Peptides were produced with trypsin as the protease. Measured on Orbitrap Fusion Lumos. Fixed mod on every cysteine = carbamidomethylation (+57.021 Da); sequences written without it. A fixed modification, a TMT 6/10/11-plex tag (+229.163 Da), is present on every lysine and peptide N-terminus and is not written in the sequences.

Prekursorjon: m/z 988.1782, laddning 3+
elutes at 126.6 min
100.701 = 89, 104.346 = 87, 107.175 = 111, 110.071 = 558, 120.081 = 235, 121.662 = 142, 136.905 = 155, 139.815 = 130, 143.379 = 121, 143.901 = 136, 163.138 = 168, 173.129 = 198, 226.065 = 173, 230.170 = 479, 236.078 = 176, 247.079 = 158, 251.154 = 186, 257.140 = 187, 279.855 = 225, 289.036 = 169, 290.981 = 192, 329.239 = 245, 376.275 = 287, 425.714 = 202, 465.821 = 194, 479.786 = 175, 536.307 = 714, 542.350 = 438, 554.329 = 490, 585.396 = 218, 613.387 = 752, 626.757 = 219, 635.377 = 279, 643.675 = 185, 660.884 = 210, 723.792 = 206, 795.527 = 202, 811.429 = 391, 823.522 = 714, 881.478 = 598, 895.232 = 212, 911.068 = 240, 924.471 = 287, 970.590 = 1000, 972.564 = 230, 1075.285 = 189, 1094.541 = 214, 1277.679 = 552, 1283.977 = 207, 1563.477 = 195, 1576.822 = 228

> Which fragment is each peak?
376.275: y1 +K | 536.307: y2 +C | 635.377: y3 +V | 329.239: b1 +V | 542.350: b3 +VN | 613.387: b4 +A | 823.522: b6 +PI | 970.590: b7 +F | 554.329: b8^2 +H | 660.884: b10^2 +VN | 811.429: b13^2 +ADD | 924.471: b15^2 +PE | 881.478: y5-CH4SO | 1277.679: y9-CH4SO | 585.396: a4 | 795.527: a6 | 110.071: Imm-H | 120.081: Imm-F | 230.170: tag ion

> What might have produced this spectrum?
VVNAPIFHVNADDPEAVM[Oxidation]YVCK
Match probability: 0.99

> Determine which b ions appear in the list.
b1, b3, b4, b6, b7, b8, b10, b13 and b15.